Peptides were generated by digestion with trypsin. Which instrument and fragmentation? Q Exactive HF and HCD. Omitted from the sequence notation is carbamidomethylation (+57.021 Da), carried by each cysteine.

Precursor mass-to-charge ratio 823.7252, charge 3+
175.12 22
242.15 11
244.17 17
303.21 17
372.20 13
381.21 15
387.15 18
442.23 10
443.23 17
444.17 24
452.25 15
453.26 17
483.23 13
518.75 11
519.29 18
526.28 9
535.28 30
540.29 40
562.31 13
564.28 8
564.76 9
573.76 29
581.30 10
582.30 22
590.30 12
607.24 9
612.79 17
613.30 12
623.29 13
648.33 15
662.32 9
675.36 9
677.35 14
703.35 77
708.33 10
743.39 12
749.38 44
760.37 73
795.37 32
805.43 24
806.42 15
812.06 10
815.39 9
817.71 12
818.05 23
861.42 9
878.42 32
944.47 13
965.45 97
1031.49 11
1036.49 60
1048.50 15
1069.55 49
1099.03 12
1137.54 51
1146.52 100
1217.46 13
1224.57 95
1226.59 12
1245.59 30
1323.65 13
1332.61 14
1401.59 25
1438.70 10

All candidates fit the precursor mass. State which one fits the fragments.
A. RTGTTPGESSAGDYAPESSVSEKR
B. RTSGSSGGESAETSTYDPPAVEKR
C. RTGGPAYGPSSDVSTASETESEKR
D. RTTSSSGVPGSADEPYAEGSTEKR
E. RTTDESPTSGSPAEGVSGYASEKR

Pick C, RTGGPAYGPSSDVSTASETESEKR.

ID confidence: almost certain, 99%
Peak assignments:
175.12: y1
303.21: y2
372.20: b4
387.15: internal PSSD
483.23: y8^2+
518.75: y9^2+
519.29: y4
540.29: b6
564.76: b12-H2O^2+
573.76: b12^2+
612.79: y11^2+
623.29: b13^2+
648.33: y5
662.32: y12^2+
675.36: a7
703.35: b7
708.33: b15-H2O^2+
749.38: y6
760.37: b8
817.71: prec-H2O^3+
818.05: prec-NH3^3+
878.42: y7
965.45: y8
1031.49: b11
1036.49: y9
1137.54: y10
1146.52: b12
1224.57: y11
1245.59: b13
1323.65: y12
1332.61: b14